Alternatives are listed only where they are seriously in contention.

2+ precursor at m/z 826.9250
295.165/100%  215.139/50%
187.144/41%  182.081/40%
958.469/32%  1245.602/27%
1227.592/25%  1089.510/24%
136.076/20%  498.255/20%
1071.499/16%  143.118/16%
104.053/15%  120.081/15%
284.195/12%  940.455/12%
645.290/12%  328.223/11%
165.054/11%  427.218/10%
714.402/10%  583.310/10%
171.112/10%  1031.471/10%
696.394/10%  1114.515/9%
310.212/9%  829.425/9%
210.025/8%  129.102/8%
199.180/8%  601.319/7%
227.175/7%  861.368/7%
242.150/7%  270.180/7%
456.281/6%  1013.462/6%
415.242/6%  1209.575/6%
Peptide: TLLSEGIDEMVGIIY (very high, 99%)
Mods: none | Monoisotopic mass: 1651.8379 Da | Precursor error: -1.5 ppm | From protein: U5 small nuclear ribonucleoprotein 200 kDa helicase (SNRNP200, O75643) | Location: 88-102
Ions assigned: y1+ (182.081); y2+ (295.165); b2+ (215.139); b3+ (328.223); b6+ (601.319); b7+ (714.402); b8+ (829.425); b9+ (958.469); b10+ (1089.510); b12+ (1245.602); b3-H2O+ (310.212); b6-H2O+ (583.310); b7-H2O+ (696.394); b9-H2O+ (940.455); b10-H2O+ (1071.499); b12-H2O+ (1227.592); a2+ (187.144); int GI-CO (143.118); int GI (171.112); int LL-CO (199.180); int LL (227.175); int VGI (270.180); int GII (284.195); M immonium (104.053); Y immonium (136.076)

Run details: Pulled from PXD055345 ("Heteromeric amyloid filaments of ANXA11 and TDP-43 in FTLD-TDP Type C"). Organism(s): Homo sapiens. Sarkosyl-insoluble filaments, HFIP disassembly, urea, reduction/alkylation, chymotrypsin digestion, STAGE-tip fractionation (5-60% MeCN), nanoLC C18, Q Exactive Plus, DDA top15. Conditions of this sample: material: prefrontal cortex, sarkosyl-insoluble filament extract; clinical group: FTLD-TDP type C; extract: sarkosyl-insoluble, chymotrypsin digest; fraction: 4. Enzyme used for proteolysis: chymotrypsin. Instrument: Q Exactive Plus; fragmentation: HCD.